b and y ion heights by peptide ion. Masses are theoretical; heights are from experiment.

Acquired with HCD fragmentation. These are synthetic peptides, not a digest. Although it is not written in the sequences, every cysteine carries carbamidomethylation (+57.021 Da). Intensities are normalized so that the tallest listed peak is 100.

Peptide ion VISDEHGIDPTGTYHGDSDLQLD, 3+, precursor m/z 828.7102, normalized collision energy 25
134.045 8 y1
213.160 10 b2
247.129 43 y2
375.187 3 y3
483.730 2 b9++
681.320 4 b6
738.342 1 b7
811.876 2 b15++
840.387 1 b16++
851.426 5 b8
897.900 4 b17++
941.416 3 b18++
966.453 17 b9
998.930 65 b19++
999.438 46 y9
1055.472 50 b20++
1119.501 100 b21++
1136.485 3 y21++

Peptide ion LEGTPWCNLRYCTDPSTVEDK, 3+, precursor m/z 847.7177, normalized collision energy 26
147.113 2 y1
243.134 27 b2
262.140 4 y2
300.155 7 b3
391.182 3 y3
401.203 17 b4
614.301 1 b10++
678.330 1 y6
735.830 4 y12++
775.383 20 y7
849.394 3 y14++
883.885 2 b14++
929.409 9 y15++
991.458 1 y9
1022.449 8 y16++
1070.975 99 y17++
1071.493 100 b9
1121.499 4 y18++
1150.010 29 y19++
1151.489 1 y10
1214.531 4 y20++

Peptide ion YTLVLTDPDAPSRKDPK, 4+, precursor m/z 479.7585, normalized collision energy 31
147.113 23 y1
244.166 100 y2
265.118 8 b2
359.193 1 y3
370.868 6 y10+++
378.202 12 b3
409.211 1 y11+++
414.240 2 y7++
449.759 10 y8++
477.271 18 b4
507.272 4 y9++
551.305 2 y15+++
555.799 38 y10++
590.355 4 b5
613.312 5 y11++
663.836 4 y12++
691.403 2 b6
720.378 2 y13++
827.473 4 y7
898.510 2 y8

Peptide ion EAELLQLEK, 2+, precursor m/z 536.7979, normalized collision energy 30
147.113 43 y1
201.087 26 b2
276.155 19 y2
330.130 15 b3
372.237 6 y6++
389.239 36 y3
517.298 55 y4
556.298 7 b5
630.382 100 y5
743.466 44 y6
872.509 34 y7
943.546 8 y8

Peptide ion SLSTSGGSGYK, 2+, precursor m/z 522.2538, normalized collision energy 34
147.113 10 y1
201.123 42 b2
288.155 7 b3
310.176 3 y2
367.198 5 y3
454.230 3 y4
511.251 5 y5
568.273 18 y6
655.305 35 y7
677.310 3 b8
756.352 25 y8
843.384 100 y9

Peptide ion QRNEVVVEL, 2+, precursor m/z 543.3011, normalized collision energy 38
132.102 26 y1
261.145 5 y2
264.630 6 b4++
285.167 4 b2
314.164 8 b5++
360.213 2 y3
363.698 2 b6++
399.210 2 b3
479.272 1 y8++
528.253 52 b4
627.321 76 b5
726.389 100 b6
801.435 2 y7
825.458 28 b7
954.500 10 b8

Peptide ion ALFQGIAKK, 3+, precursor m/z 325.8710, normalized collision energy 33
147.113 100 y1
185.128 32 b2
275.208 69 y2
346.245 71 y3
396.242 9 y7++
459.329 11 y4
516.350 94 y5
644.409 14 y6
791.477 11 y7

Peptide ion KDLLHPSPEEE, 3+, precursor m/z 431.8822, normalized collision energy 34
148.060 100 y1
244.129 6 b2
277.103 1 y2
304.182 4 b5++
352.708 2 b6++
357.213 4 b3
396.224 32 b7++
444.751 5 b8++
470.297 4 b4
509.272 8 b9++
607.356 21 b5
704.409 1 b6
791.441 6 b7
888.494 1 b8
1017.536 2 b9

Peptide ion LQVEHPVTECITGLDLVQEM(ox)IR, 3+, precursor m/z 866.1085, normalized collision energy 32
175.119 23 y1
242.150 36 b2
288.203 14 y2
341.218 8 b3
435.238 17 y3
564.281 35 y4
597.285 22 b10++
607.320 32 b5
692.340 100 y5
704.350 20 b12++
732.861 17 b13++
791.408 71 y6
803.441 19 b7
903.459 6 b16++
904.489 49 b8
904.492 49 y7
1019.519 62 y8
1033.531 31 b9
1132.603 13 y9
1189.625 33 y10
1193.562 54 b10
1290.672 30 y11
1306.646 23 b11
1464.715 8 b13

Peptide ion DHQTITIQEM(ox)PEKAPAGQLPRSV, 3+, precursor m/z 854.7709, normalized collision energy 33
253.093 100 b2
348.669 1 b6++
381.152 33 b3
458.272 15 y4
462.767 5 y9++
482.199 16 b4
498.285 2 y10++
533.762 3 b9++
562.333 4 y11++
571.356 5 y5
595.283 7 b5
626.854 2 y12++
675.380 6 y13++
696.331 8 b6
699.415 1 y6
748.898 4 y14++
756.436 9 y7
809.415 5 b7
827.473 8 y8
877.449 3 y16++
924.526 84 y9
937.474 4 b8
984.515 7 y18++
995.563 34 y10
1041.057 3 y19++
1066.516 5 b9
1091.580 4 y20++
1123.658 15 y11
1155.610 3 y21++
1213.552 2 b10
1252.701 2 y12
1349.754 16 y13

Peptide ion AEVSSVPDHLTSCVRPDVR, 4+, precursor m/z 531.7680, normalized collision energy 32
175.119 16 y1
201.087 62 b2
274.187 96 y2
300.155 10 b3
447.235 15 y11+++
494.753 5 y8++
517.928 64 y13+++
518.259 50 b10++
545.277 15 y9++
550.951 10 y14+++
579.962 5 y15+++
601.819 13 y10++
608.972 17 y16+++
641.995 11 y17+++
670.341 16 b7
670.349 16 y11++
727.862 8 y12++
776.388 100 y13++
825.923 10 y14++
869.439 8 y15++
912.955 6 y16++